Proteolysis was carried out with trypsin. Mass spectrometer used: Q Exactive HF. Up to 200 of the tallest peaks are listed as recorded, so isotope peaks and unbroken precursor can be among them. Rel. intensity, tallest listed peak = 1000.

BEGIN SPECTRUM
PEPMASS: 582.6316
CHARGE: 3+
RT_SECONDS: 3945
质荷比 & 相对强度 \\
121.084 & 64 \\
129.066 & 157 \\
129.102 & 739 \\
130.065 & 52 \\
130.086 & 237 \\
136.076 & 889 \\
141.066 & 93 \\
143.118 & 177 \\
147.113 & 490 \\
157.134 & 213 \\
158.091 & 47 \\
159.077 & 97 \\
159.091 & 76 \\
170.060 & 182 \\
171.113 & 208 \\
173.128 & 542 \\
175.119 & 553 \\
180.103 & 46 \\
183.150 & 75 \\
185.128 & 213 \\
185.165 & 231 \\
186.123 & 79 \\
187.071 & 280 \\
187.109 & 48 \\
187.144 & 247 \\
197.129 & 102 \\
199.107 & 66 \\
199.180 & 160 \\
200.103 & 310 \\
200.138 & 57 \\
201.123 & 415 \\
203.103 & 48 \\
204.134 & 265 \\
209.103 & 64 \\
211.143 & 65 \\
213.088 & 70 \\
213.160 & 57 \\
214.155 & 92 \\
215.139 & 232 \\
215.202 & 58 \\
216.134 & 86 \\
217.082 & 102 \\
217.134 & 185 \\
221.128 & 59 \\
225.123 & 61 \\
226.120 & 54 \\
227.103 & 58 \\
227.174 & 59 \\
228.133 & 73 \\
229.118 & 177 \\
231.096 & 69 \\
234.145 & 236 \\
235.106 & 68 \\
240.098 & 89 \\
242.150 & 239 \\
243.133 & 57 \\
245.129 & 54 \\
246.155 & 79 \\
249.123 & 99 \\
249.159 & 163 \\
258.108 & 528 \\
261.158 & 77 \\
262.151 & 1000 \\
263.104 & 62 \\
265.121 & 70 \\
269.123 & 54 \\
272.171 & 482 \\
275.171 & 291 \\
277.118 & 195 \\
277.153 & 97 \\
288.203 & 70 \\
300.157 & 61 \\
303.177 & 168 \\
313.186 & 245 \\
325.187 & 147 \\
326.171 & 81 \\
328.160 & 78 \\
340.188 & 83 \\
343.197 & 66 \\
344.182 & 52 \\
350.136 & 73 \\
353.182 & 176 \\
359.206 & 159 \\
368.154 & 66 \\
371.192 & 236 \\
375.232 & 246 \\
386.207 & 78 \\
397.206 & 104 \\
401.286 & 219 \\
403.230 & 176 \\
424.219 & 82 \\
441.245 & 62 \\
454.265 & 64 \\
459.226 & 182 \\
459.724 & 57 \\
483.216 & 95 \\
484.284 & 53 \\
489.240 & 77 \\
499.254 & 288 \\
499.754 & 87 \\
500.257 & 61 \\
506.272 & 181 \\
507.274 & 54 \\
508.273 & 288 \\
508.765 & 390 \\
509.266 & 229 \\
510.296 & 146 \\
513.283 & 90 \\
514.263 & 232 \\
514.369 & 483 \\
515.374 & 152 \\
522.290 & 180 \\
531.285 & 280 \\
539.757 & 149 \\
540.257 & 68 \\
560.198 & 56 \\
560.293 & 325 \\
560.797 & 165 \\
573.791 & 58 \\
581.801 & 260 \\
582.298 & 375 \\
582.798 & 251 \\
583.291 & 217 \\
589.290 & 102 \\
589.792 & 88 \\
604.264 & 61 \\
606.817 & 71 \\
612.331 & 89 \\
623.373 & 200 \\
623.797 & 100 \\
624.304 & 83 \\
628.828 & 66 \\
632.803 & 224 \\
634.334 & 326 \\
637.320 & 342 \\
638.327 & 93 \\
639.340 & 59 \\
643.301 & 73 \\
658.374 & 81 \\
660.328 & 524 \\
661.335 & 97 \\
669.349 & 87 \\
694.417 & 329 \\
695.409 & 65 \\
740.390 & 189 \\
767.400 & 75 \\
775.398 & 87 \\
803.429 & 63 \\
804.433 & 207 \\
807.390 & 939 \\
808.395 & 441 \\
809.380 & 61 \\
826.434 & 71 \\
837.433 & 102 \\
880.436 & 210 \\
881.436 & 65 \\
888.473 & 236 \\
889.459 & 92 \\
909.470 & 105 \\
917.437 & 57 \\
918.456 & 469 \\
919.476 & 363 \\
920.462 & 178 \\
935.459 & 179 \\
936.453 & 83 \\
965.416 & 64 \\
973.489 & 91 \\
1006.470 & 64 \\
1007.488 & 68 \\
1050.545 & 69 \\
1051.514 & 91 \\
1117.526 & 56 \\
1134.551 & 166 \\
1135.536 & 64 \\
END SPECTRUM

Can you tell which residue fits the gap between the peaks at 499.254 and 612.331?
A gap of 113.077 fits leucine or isoleucine (L/I), residue mass 113.084.

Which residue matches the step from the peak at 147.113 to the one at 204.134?
Gap: 57.021 | Match: glycine (G) | Residue mass: 57.021

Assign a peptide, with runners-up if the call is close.
ADALQIGAAQFEQQAGK
Chance of being right: 99%

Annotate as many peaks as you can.
| m/z | ion |
|---|---|
| 129.102 | y1-H2O |
| 130.086 | y1-NH3 |
| 147.113 | y1 |
| 159.077 | a2 |
| 186.123 | y2-H2O |
| 187.071 | b2 |
| 187.109 | y2-NH3 |
| 200.103 | int(GAA) |
| 204.134 | y2 |
| 240.098 | b3-H2O |
| 242.150 | int(IGA) |
| 258.108 | b3 |
| 275.171 | y3 |
| 300.157 | int(DAL) |
| 313.186 | int(ALQ) |
| 328.160 | int(QQA) |
| 343.197 | a4 |
| 353.182 | b4-H2O |
| 371.192 | b4 |
| 386.207 | y4-NH3 |
| 403.230 | y4 |
| 459.226 | y8-H2O(2+) |
| 459.724 | y8-H2O(2+) M+1 |
| 499.254 | b5 |
| 500.257 | b5 M+1 |
| 514.263 | y5-NH3 |
| 531.285 | y5 |
| 612.331 | b6 |
| 643.301 | y6-NH3 |
| 660.328 | y6 |
| 661.335 | y6 M+1 |
| 669.349 | b7 |
| 740.390 | b8 |
| 807.390 | y7 |
| 808.395 | y7 M+1 |
| 917.437 | y8-H2O |
| 935.459 | y8 |
| 1117.526 | y11-NH3 |
| 1134.551 | y11 |

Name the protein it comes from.
V-SNARE coiled-coil homology domain-containing protein (100119212, A0A7M7HDV2), residues 62 to 78.

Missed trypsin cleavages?
Count: 0.